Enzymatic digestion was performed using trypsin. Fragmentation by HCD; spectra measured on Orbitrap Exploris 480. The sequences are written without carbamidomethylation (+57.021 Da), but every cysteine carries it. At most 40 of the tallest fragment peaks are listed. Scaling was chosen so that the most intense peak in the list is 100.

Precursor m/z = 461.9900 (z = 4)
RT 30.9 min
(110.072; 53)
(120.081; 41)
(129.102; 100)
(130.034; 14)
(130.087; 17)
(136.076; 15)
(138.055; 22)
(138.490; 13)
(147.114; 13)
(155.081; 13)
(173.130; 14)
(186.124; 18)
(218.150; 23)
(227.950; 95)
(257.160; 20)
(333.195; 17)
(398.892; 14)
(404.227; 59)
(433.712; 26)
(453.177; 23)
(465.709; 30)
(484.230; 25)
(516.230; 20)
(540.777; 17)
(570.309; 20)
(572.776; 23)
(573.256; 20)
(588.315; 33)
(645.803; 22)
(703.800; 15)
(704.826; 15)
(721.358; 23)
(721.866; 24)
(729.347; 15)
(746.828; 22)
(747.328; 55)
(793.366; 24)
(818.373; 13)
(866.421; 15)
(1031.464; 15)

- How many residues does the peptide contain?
  Residue count: 17.

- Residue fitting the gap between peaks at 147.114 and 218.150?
  The spacing comes out at 71.036. That corresponds to alanine (A), residue mass 71.037.

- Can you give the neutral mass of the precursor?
  M = (m/z − 1.00728) × 4 = 1843.931 Da.

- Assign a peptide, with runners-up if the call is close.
  AGKFPSLLTHNENM[Oxidation]AAK
Match confidence: very strong, 99%

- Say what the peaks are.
  110.07 [imm H], 120.08 [imm F], 129.10 [y1-H2O], 130.09 [y1-NH3], 147.11 [y1], 218.15 [y2], 257.16 [b3], 333.20 [int(GKF)], 404.23 [b4], 433.71 [y8-CH4SO(2+)], 465.71 [y8(2+)], 516.23 [y9(2+)], 540.78 [y10-CH4SO(2+)], 570.31 [b6-H2O], 572.78 [y10(2+)], 588.32 [b6], 721.36 [y13(2+)], 721.87 [y13(2+) M+1], 793.37 [y7], 1031.46 [y9]